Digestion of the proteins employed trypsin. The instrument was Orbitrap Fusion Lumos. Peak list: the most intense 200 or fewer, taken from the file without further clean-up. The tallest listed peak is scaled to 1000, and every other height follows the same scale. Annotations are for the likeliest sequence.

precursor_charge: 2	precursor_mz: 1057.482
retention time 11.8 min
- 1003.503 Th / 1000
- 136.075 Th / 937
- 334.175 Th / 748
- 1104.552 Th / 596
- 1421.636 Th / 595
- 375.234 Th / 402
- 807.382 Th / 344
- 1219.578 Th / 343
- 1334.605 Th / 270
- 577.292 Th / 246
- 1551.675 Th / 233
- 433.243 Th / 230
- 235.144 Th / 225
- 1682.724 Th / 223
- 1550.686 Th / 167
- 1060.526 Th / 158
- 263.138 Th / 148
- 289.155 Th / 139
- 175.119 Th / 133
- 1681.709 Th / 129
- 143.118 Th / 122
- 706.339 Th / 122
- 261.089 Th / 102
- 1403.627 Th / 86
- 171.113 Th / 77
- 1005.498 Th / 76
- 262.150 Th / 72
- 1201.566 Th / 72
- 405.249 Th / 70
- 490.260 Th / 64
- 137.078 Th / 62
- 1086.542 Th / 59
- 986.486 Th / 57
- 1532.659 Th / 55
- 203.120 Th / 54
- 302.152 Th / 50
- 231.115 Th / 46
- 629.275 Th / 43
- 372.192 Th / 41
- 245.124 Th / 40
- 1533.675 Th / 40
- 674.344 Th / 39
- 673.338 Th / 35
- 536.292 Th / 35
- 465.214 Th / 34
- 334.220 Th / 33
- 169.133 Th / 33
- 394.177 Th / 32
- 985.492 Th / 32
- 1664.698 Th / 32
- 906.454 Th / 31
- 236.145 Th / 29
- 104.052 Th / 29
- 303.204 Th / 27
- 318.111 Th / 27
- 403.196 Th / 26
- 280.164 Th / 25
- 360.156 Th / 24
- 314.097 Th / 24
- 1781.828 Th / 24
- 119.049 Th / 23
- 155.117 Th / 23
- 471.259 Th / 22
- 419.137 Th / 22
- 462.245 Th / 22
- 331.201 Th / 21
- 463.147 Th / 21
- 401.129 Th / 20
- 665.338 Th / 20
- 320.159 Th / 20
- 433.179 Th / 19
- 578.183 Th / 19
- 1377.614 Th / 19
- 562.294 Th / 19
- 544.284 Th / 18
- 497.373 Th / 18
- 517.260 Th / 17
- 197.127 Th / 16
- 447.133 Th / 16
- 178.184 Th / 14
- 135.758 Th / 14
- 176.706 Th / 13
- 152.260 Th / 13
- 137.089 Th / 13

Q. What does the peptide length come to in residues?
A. 19 residues.

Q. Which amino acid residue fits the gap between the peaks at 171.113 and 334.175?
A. Taking the difference yields 163.062, in agreement with tyrosine (Y), residue mass 163.063.

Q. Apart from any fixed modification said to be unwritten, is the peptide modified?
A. No, none to report.

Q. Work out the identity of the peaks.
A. 175.12 = y1+, 262.15 = y2+, 375.23 = y3+, 490.26 = y4+, 577.29 = y5+, 706.34 = y6+, 807.38 = y7+, 906.45 = y8+, 1003.50 = y9+, 1104.55 = y10+, 1219.58 = y11+, 1334.61 = y12+, 1421.64 = y13+, 1550.69 = y14+, 1681.71 = y15+, 171.11 = b2+, 334.18 = b3+, 433.24 = b4+, 245.12 = y2-NH3+, 985.49 = y9-H2O+, 986.49 = y9-NH3+, 1086.54 = y10-H2O+, 1201.57 = y11-H2O+, 1403.63 = y13-H2O+, 1532.66 = y14-H2O+, 1664.70 = y15-NH3+, 143.12 = a2+, 405.25 = a4+, 169.13 = internal PV-CO, 197.13 = internal PV, 203.12 = internal VM-CO, 231.12 = internal VM, 235.14 = internal YV-CO, 261.09 = internal ME, 263.14 = internal YV, 360.16 = internal VME, 394.18 = internal YVM, 419.14 = internal SDDT, 447.13 = internal ESDD, 463.15 = internal MESD, 629.28 = internal PVTESD, 104.05 = imm M, 136.08 = imm Y, 137.08 = imm Y M+1, 236.15 = internal YV-CO M+1, 1533.68 = y14-H2O+ M+1, 1682.72 = y15+ M+1

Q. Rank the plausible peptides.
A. GIYVMESDDTPVTESDLSR (prob. 99%)

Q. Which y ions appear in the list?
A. y1, y2, y3, y4, y5, y6, y7, y8, y9, y10, y11, y12, y13, y14 and y15.